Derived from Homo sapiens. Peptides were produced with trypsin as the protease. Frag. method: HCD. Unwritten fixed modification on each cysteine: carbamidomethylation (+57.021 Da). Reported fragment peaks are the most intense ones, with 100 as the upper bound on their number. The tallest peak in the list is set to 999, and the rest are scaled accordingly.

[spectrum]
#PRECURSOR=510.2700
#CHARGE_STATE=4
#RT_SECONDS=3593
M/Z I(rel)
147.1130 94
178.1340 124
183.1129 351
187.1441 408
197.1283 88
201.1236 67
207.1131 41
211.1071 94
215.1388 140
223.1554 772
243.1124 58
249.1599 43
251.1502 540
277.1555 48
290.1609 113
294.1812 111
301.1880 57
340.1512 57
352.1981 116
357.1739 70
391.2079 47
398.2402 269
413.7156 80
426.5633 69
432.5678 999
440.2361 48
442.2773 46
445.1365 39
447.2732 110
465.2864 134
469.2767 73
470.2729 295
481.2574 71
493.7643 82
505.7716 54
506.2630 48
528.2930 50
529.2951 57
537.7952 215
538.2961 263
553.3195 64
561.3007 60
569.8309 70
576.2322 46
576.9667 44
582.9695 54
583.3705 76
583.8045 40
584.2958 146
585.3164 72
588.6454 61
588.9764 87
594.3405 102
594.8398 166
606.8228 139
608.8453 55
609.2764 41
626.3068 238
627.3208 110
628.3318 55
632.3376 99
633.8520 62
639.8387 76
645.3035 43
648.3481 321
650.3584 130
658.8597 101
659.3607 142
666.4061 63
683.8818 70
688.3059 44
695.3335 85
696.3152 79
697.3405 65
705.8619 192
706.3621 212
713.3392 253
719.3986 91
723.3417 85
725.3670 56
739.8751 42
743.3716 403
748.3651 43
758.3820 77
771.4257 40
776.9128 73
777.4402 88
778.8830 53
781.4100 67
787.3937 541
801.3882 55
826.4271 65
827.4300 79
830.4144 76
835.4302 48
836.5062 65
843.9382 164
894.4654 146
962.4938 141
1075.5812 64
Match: HITLYDIRAELSCRYK (confident)
Calculated mass: 2037.0466 Da; Precursor error: +2.1 ppm; From protein: Transcription elongation factor SPT6 (SUPT6H, Q7KZ85); Position in protein: 1120-1135
Matched peaks:
y1	147.1130
y4	626.3068
y5	713.3392
y5(2+)	357.1739
y6	826.4271
y6(2+)	413.7156
y10(2+)	648.3481
y10(3+)	432.5678
y11(2+)	705.8619
y12(2+)	787.3937
y13(2+)	843.9382
y14(2+)	894.4654
b2	251.1502
b3	352.1981
b4	465.2864
b6	743.3716
b10(2+)	606.8228
b14(3+)	576.9667
y4-NH3	609.2764
y5-H2O	695.3335
y5-NH3	696.3152
y10-NH3(2+)	639.8387
y12-NH3(2+)	778.8830
y13-NH3(2+)	835.4302
b4-H2O	447.2732
b6-H2O	725.3670
a2	223.1554
p-H2O(4+)	505.7716
internal-LS-H2O	183.1129
internal-IT-CO	187.1441
internal-IT-H2O	197.1283
internal-LS	201.1236
internal-IT	215.1388
internal-LY-CO	249.1599
internal-LY	277.1555
internal-IRAE	470.2729
y11(2+) iso1	706.3621